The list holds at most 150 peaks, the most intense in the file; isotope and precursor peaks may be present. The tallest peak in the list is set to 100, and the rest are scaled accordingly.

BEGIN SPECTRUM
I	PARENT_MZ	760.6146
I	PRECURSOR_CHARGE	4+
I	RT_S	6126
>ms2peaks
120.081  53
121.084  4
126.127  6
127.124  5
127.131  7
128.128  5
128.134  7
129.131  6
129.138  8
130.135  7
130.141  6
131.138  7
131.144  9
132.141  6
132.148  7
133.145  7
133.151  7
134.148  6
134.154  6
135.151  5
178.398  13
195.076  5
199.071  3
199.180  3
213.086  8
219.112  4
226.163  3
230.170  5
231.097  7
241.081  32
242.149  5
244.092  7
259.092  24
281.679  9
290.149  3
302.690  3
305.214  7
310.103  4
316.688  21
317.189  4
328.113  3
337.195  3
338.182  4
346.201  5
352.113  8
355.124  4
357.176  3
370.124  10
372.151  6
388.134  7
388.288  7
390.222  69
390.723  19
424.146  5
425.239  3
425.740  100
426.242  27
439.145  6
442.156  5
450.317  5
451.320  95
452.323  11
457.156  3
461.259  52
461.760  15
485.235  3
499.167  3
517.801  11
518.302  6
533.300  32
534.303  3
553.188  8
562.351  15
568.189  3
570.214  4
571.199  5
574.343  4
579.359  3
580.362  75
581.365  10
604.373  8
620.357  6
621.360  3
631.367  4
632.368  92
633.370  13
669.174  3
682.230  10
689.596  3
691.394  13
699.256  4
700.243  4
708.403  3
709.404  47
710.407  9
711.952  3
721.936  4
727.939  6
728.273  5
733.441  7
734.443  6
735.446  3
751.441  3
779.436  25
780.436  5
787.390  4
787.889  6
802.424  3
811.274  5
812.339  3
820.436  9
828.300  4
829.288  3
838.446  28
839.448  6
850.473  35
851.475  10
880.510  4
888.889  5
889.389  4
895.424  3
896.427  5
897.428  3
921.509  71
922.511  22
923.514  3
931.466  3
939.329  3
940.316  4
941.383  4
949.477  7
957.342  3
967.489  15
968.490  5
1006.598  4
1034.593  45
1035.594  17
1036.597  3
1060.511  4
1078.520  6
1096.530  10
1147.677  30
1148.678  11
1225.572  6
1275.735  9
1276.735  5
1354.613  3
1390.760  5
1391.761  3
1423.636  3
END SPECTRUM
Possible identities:
- (+304.21)-GGNVFAALIQDQS(+79.97)EEEEEEEK(+304.21) | secure
PTMs: a TMTpro tag on the N-terminus, phosphorylation on S13 and a TMTpro tag on K21; Theoretical neutral mass: 3038.4255 Da; Error: +1.3 ppm; Explained intensity: 65%; Cleavages seen: 17 of 20; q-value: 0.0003; Source protein: ATP-binding cassette sub-family F member 1 (ABCF1, Q8NE71); Protein's organism: Homo sapiens; Order taken from the database: G1-N3, Q12-S13
Ion assignments: y1+ +K(+304.21) 451.320 | y1++ 226.163 | y2+ +E 580.362 | y3+ +E 709.404 | y4+ +E 838.446 | y5+ +E 967.489 | y6+ +E 1096.530 | y7+ +E 1225.572 | y8+ +E 1354.613 | b3+ +(+304.21)-GGN 533.300 | b4+ +V 632.368 | b5+ +F 779.436 | b6+ +A 850.473 | b7+ +A 921.509 | b8+ +L 1034.593 | b9+ +I 1147.677 | b10+ +Q 1275.735 | b11+ +D 1390.760 | y2-H2O+ 562.351 | y2-H2O++ 281.679 | y3-H2O+ 691.394 | y3-H2O++ 346.201 | y4-H2O+ 820.436 | y5-H2O+ 949.477 | y6-H2O+ 1078.520 | y9-H3PO4+ 1423.636 | a4+ 604.373 | a5+ 751.441 | a8+ 1006.598 | internal FA 219.112 | internal EE-CO 231.097 | internal EE-H2O 241.081 | internal IQ 242.149 | internal QD 244.092 | internal EE 259.092 | internal FAA 290.149 | internal IQD 357.176 | internal EEE-H2O 370.124 | internal QDQ 372.151 | internal EEE 388.134 | internal IQDQ 485.235 | Imm-F 120.081 | intact tag 305.214 | reporter ion 126.127 | reporter ion 127.124 | reporter ion 127.131 | reporter ion 128.128 | reporter ion 128.134 | reporter ion 129.131 | reporter ion 129.138 | reporter ion 130.135 | reporter ion 130.141 | reporter ion 131.138 | reporter ion 131.144 | reporter ion 132.141 | reporter ion 132.148 | reporter ion 133.145 | reporter ion 133.151 | reporter ion 134.148 | reporter ion 134.154 | reporter ion 135.151 | Imm-F 13C 121.084 | y1+ 13C 452.323 | b3+ 13C 534.303 | y2+ 13C 581.365 | b4+ 13C 633.370 | y3+ 13C 710.407 | b5+ 13C 780.436 | y4+ 13C 839.448 | b6+ 13C 851.475 | b7+ 13C 922.511 | b7+ 13C2 923.514 | y5+ 13C 968.490 | b8+ 13C 1035.594 | b8+ 13C2 1036.597 | b9+ 13C 1148.678 | b10+ 13C 1276.735 | b11+ 13C 1391.761

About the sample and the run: Origin (species): Homo sapiens. Recorded for this sample: extract: phosphopeptide enrichment (Fe-NTA). Peptides were produced with trypsin as the protease. Mass spectrometer: Orbitrap Fusion Lumos. Fragmentation method: HCD.